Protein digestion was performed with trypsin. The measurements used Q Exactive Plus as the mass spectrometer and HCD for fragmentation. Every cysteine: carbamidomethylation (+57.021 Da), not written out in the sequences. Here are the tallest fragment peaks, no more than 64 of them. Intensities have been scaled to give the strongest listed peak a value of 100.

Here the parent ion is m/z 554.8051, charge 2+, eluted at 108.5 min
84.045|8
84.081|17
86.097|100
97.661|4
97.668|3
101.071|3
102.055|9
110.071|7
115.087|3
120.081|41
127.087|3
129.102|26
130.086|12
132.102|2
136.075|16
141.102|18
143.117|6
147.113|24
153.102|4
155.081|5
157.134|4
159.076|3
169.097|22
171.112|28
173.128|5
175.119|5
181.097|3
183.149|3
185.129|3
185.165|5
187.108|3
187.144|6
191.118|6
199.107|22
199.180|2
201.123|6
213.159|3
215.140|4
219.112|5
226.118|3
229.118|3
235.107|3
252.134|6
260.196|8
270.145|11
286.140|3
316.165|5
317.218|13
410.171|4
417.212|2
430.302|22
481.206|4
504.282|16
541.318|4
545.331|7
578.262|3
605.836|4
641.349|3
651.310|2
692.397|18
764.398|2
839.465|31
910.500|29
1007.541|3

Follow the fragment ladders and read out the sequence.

Precursor neutral mass is 1107.596 Da (m/z 554.8051, charge state 2+).

Starting from water plus a proton (19.018), the y series reads from the C-terminus:
y1 147.113: +128.095 = K
y2 260.196: +113.083 = L/I
y3 317.218: +57.022 = G
y4 430.302: +113.084 = L/I
y5 545.331: +115.029 = D
y6 692.397: +147.066 = F
y7 839.465: +147.068 = F
y8 910.500: +71.035 = A
Spacing between the final y ion and MH+: 198.10 = a gap that fits P + T (order open)

Start at 1.007 (a proton) and follow the b series from the N-terminus:
b2 199.107: +198.100 = a gap that fits P + T (order open)
b3 270.145: +71.038 = A
b4 417.212: +147.067 = F

These singly charged ions give only part of the sequence: <gap 198.100>AFFDLGLK. I and L are not distinguished.

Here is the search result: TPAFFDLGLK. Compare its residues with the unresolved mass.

The gap of 198.100 is TP, calculated 198.100.
Its calculated mass is 1107.596 Da, and the precursor gives 1107.596.

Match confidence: very high, 99%
Ions assigned: 84.081 K-NH3 immonium; 86.097 L/I immonium; 120.081 F immonium; 129.102 y_1-H2O; 130.086 y_1-NH3; 141.102 int PA-CO; 147.113 y_1; 169.097 int PA; 171.112 a_2; 181.097 b_2-H2O; 191.118 int AF-CO; 199.107 b_2; 201.123 int DL-CO; 219.112 int AF; 229.118 int DL; 252.134 b_3-H2O; 260.196 y_2; 270.145 b_3; 286.140 int DLG; 316.165 int PAF; 317.218 y_3; 410.171 int FFD; 417.212 b_4; 430.302 y_4; 481.206 int AFFD; 504.282 y_9++; 545.331 y_5; 578.262 int PAFFD; 692.397 y_6; 839.465 y_7; 910.500 y_8